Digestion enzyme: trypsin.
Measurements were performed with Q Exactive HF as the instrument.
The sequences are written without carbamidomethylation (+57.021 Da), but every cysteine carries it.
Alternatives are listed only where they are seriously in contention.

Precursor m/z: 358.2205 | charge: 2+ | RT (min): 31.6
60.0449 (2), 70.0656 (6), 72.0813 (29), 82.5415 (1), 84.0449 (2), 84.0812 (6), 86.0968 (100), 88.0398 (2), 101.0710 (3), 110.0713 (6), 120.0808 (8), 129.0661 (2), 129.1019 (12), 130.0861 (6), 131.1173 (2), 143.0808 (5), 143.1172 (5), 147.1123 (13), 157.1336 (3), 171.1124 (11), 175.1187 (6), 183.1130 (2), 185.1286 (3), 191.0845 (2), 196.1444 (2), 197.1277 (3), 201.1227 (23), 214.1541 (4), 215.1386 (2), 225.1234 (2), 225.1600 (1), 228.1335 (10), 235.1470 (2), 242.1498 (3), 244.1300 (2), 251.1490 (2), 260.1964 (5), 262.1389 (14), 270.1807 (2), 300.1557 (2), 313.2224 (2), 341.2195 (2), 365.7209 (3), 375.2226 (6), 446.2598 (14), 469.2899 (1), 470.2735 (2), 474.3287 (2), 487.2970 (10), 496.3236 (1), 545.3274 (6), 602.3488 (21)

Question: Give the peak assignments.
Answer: y_1 +K (147.1123) | y_2 +D (262.1389) | y_3 +I (375.2226) | y_4 +A (446.2598) | y_5 +V (545.3274) | y_6 +G (602.3488) | b_2 +LG (171.1124) | b_3 +V (270.1807) | b_4 +A (341.2195) | y_1-H2O (129.1019) | y_1-NH3 (130.0861) | y_2-H2O (244.1300) | a_2 (143.1172) | a_4 (313.2224) | int. AI-CO (157.1336) | int. AI (185.1286) | int. GVA (228.1335) | int. AID (300.1557) | immonium V (72.0813) | immonium K-NH3 (84.0812) | immonium L/I (86.0968) | immonium D (88.0398)

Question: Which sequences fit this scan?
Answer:
#1 LGVAIDK - 99%